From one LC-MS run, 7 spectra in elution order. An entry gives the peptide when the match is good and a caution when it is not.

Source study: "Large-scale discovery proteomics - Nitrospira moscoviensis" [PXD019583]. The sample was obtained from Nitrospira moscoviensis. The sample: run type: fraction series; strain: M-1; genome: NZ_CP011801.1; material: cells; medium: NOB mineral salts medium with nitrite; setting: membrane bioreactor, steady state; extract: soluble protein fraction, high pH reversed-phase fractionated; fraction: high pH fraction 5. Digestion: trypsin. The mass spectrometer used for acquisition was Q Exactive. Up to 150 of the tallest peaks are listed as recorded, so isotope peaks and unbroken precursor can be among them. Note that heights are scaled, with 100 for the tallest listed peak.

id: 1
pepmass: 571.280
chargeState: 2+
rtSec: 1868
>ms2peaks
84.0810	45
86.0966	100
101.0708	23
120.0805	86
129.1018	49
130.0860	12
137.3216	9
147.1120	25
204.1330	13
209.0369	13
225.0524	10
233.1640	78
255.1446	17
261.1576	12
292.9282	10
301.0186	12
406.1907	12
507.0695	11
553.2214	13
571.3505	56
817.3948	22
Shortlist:
1. FINTLM[Oxidation]SDGK [very high, 99%]
Neutral mass: 1140.545 Da
Interpreted peaks: 147.11 y1 | 204.13 y2 | 406.19 y4 | 553.22 y5 | 261.16 b2 | 129.10 y1-H2O | 130.09 y1-NH3 | 817.39 y8-CH4SO | 233.16 a2 | 84.08 imm(K-NH3) | 86.10 imm(L/I) | 120.08 imm(F)

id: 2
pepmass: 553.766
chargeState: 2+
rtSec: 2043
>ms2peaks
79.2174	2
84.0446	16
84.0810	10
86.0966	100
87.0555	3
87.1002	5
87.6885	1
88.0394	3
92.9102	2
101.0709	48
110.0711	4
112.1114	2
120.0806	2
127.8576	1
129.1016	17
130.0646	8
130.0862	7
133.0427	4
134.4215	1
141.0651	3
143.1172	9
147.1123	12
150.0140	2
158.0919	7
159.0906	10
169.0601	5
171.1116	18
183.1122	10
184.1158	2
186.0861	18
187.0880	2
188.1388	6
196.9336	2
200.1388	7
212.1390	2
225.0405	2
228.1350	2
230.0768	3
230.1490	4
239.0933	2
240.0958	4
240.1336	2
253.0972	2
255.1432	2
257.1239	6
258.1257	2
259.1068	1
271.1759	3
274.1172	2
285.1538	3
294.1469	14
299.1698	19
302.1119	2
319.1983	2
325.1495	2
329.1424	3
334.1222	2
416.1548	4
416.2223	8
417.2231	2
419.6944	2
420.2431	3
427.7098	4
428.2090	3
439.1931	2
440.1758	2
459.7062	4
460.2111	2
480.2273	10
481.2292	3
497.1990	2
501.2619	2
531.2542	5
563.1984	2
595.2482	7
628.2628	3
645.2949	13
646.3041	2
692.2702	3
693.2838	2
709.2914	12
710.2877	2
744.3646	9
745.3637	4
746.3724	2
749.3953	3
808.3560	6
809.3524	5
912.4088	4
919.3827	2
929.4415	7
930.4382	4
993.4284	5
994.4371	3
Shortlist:
1. LGQVNDWM[Oxidation]K [very high, 99%]
Neutral mass: 1105.517 Da
Interpreted peaks: 147.11 y1 | 294.15 y2 | 480.23 y3 | 595.25 y4 | 709.29 y5 | 808.36 y6 | 993.43 y8 | 171.11 b2 | 299.17 b3 | 129.10 y1-H2O | 130.09 y1-NH3 | 230.15 y2-CH4SO | 531.25 y4-CH4SO | 645.29 y5-CH4SO | 692.27 y5-NH3 | 744.36 y6-CH4SO | 919.38 y7-NH3 | 459.71 y7-H2O^2+ | 929.44 y8-CH4SO | 143.12 a2 | 271.18 a3 | 158.09 internal GQ-CO | 186.09 internal GQ | 200.14 internal QV-CO | 228.14 internal QV | 230.08 internal ND | 274.12 internal DW-CO | 285.15 internal GQV | 302.11 internal DW | 329.14 internal VND | 334.12 internal WM[Oxidation] | 416.15 internal NDW | 84.04 imm(Q-NH3) | 84.08 imm(K-NH3) | 86.10 imm(L/I) | 87.06 imm(N) | 88.04 imm(D) | 101.07 imm(Q) | 159.09 imm(W) | 87.10 imm(L/I) isotope | 187.09 internal GQ isotope | 460.21 y7-H2O^2+ isotope | 481.23 y3 isotope | 646.30 y5-CH4SO isotope | 745.36 y6-CH4SO isotope | 746.37 y6-CH4SO 2nd isotope | 809.35 y6 isotope | 930.44 y8-CH4SO isotope | 994.44 y8 isotope

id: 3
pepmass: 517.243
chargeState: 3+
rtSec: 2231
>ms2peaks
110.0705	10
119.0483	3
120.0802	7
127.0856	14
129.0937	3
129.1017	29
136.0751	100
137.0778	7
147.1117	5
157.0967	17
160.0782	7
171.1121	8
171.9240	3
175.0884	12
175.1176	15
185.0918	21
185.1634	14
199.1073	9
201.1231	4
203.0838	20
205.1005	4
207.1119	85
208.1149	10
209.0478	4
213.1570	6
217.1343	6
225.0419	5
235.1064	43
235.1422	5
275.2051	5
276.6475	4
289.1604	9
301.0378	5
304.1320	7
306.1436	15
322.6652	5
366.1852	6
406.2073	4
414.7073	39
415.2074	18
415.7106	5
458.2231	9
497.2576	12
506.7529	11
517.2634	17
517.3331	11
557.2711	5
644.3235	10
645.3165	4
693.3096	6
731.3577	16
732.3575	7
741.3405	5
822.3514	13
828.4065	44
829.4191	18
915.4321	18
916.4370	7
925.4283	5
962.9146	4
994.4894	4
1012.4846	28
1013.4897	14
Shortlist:
1. AYAMTPSPSFGHQR [very high, 99%]
Neutral mass: 1548.707 Da
Interpreted peaks: 175.12 y1 | 497.26 y4 | 644.32 y5 | 322.67 y5^2+ | 731.36 y6 | 366.19 y6^2+ | 828.41 y7 | 414.71 y7^2+ | 915.43 y8 | 458.22 y8^2+ | 1012.48 y9 | 506.75 y9^2+ | 557.27 y10^2+ | 235.11 b2 | 306.14 b3 | 994.49 y9-H2O | 207.11 a2 | 157.10 internal PS-CO | 171.11 internal TP-CO | 175.09 internal AM-CO | 185.09 internal PS | 199.11 internal TP | 203.08 internal AM | 304.13 internal AMT | 110.07 imm(H) | 120.08 imm(F) | 136.08 imm(Y) | 137.08 imm(Y) isotope | 208.11 a2 isotope | 415.21 y7^2+ isotope | 415.71 y7^2+ 2nd isotope | 732.36 y6 isotope | 916.44 y8 isotope | 1013.49 y9 isotope

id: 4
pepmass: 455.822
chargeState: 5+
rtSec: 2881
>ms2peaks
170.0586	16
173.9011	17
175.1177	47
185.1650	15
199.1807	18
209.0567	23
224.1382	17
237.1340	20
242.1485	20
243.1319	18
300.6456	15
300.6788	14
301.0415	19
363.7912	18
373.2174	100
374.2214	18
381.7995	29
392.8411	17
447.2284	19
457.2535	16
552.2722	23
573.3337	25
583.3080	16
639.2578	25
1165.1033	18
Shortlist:
1. LVHSDAGPSDMHLEYHIPTR [low, 60%]
Neutral mass: 2274.074 Da
Interpreted peaks: 175.12 y1 | 373.22 y3 | 583.31 y9^2+ | 552.27 b5 | 185.17 a2 | 374.22 y3 isotope

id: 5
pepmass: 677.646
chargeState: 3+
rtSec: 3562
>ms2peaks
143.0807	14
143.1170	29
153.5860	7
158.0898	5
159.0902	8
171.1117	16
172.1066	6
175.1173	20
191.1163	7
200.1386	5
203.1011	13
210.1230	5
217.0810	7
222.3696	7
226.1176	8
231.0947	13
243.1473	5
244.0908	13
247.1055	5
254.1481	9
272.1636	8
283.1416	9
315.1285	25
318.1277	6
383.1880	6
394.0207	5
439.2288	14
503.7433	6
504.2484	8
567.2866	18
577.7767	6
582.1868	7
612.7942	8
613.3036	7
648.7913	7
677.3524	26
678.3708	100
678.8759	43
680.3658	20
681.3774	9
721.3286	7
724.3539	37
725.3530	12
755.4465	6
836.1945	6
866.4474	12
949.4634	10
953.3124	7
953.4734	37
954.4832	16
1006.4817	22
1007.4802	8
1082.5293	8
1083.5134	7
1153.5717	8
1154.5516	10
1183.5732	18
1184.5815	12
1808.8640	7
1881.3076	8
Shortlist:
1. AAGDIYTDAFGPQPHSMPR [high, 90%]
Neutral mass: 2029.916 Da
Interpreted peaks: 175.12 y1 | 724.35 y6 | 949.46 y8 | 1006.48 y9 | 503.74 y9^2+ | 1153.57 y10 | 612.79 y11^2+ | 143.08 b2 | 315.13 b4 | 158.09 y1-NH3 | 172.11 a3 | 244.09 internal AGD | 725.35 y6 isotope | 1007.48 y9 isotope
Further peaks fit a co-eluting peptide: AVTESWLQTYR (2+), giving 171.11 b2 | 439.23 y3 | 567.29 y4 | 680.37 y5 | 866.45 y6 | 953.47 y7 | 1183.57 y9

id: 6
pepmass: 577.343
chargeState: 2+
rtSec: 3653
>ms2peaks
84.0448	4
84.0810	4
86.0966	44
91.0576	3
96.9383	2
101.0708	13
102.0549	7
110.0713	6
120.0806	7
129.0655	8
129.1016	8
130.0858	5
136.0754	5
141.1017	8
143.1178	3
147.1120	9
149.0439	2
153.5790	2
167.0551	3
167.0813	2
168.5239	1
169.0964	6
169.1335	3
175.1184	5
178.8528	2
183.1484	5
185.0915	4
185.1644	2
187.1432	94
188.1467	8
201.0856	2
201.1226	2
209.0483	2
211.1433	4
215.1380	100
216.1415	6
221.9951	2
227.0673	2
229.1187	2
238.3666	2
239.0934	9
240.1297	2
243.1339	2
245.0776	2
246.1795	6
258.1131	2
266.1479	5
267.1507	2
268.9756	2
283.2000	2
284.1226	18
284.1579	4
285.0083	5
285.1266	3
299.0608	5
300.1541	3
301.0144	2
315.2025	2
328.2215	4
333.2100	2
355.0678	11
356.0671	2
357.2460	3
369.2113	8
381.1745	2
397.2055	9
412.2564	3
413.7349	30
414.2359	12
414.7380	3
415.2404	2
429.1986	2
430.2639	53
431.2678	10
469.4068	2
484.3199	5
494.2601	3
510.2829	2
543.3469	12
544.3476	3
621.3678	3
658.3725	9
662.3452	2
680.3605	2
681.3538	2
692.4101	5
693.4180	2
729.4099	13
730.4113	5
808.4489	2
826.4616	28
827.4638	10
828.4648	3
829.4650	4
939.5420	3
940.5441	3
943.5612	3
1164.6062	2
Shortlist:
1. TLLPADIPSVK [very high, 99%]
Neutral mass: 1152.671 Da
Interpreted peaks: 147.11 y1 | 246.18 y2 | 333.21 y3 | 430.26 y4 | 543.35 y5 | 658.37 y6 | 729.41 y7 | 826.46 y8 | 413.73 y8^2+ | 939.54 y9 | 215.14 b2 | 328.22 b3 | 129.10 y1-H2O | 130.09 y1-NH3 | 315.20 y3-H2O | 412.26 y4-H2O | 808.45 y8-H2O | 187.14 a2 | 141.10 internal PA-CO | 167.08 internal PS-H2O | 169.10 internal PA | 183.15 internal LP-CO | 185.09 internal PS | 201.12 internal DI-CO | 211.14 internal LP | 229.12 internal DI | 266.15 internal PSV-H2O | 284.12 internal PAD | 284.16 internal PSV | 300.15 internal ADI | 397.21 internal LPAD | 494.26 internal PADIP | 84.08 imm(K-NH3) | 86.10 imm(L/I) | 188.15 a2 isotope | 216.14 b2 isotope | 267.15 internal PSV-H2O isotope | 285.13 internal PAD isotope | 414.24 y8^2+ isotope | 414.74 y8^2+ 2nd isotope | 415.24 y8^2+ 3rd isotope | 431.27 y4 isotope | 544.35 y5 isotope | 730.41 y7 isotope | 827.46 y8 isotope | 828.46 y8 2nd isotope | 940.54 y9 isotope

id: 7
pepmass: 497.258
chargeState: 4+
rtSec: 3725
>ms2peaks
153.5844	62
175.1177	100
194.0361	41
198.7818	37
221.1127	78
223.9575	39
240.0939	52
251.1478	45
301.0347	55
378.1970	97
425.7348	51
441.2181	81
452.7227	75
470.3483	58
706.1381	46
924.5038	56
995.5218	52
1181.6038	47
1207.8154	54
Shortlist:
1. QQNQELLHALEQLHER [high, 90%]
Neutral mass: 1985.003 Da
Interpreted peaks: 175.12 y1 | 441.22 y3 | 221.11 y3^2+ | 995.52 y8 | 378.20 y9^3+ | 240.09 b2-NH3 | 251.15 internal LH